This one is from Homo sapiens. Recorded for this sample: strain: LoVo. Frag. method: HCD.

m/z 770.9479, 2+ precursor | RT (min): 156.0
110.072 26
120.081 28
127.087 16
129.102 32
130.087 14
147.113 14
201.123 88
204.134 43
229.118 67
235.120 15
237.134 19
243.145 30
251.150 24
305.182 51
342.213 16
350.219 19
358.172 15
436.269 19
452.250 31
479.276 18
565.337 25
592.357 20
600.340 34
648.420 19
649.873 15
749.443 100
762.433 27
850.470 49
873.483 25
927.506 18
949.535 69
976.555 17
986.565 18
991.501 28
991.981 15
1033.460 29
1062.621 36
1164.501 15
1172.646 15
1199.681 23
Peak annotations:
147.11 → y1
204.13 → y2
305.18 → y3
452.25 → y4
565.34 → y5
850.47 → y8
949.54 → y9
1062.62 → y10
1199.68 → y11
600.34 → y11²⁺
649.87 → y12²⁺
243.15 → b2
342.21 → b3
479.28 → b4
592.36 → b5
976.56 → b9
129.10 → y1-H2O
130.09 → y1-NH3
762.43 → precursor-NH3²⁺
201.12 → internal ID-CO
229.12 → internal ID
237.13 → internal VH
251.15 → internal HL
350.22 → internal VHL
110.07 → imm. H
120.08 → imm. F
Peptide candidates:
- (carb)-AKVHLVGIDIFTGK [99%]
Modified residues: carbamylation on the N-terminus | Mass error: +2.6 ppm | Share of listed intensity explained: 71% | Bonds covered: 10 of 13 | Measured neutral mass: 1539.881 Da | Residues whose order the peaks leave open: A1-K2, G7-D9